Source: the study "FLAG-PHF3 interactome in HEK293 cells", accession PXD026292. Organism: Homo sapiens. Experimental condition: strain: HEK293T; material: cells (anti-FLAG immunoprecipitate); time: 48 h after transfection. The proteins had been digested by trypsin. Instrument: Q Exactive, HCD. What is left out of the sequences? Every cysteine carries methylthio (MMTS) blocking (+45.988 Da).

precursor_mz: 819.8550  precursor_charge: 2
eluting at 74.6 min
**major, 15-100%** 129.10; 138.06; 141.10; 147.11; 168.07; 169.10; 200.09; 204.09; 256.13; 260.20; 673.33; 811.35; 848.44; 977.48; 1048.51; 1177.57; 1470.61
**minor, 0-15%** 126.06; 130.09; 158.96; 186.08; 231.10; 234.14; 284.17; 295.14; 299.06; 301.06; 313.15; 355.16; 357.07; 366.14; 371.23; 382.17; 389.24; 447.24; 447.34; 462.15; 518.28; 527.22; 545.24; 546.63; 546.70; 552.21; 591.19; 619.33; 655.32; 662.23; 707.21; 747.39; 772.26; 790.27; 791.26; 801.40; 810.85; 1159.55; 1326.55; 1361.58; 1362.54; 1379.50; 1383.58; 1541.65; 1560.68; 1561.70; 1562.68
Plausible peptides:
1. PASGCEAETQTEELK [confident]
Modified residues: only the fixed ones
Chemical formula: C65H107N17O28S2
Theoretical neutral mass: 1637.6913 Da
Mass error: +2.5 ppm
Share of listed intensity explained: 54%
Bond coverage: 14 of 14
Observed mass: 1637.695 Da
Order taken from the database: none
Marked peaks: y1-H2O at 129.10; y1-NH3 at 130.09; a2 at 141.10; y1 at 147.11; b2 at 169.10; internal ET at 231.10; b3 at 256.13; y2 at 260.20; b4-H2O at 295.14; b4 at 313.15; y3-H2O at 371.23; y3 at 389.24; b5 at 462.15; y4 at 518.28; b6 at 591.19; y5 at 619.33; b7 at 662.23; y6 at 747.39; b8 at 791.26; parent-H2O 2+ at 810.85; parent-NH3 2+ at 811.35; y7 at 848.44; y8 at 977.48; y9 at 1048.51; y10-H2O at 1159.55; y10 at 1177.57; y11 at 1326.55; b13 at 1379.50; y12 at 1383.58; y13 at 1470.61; y14 at 1541.65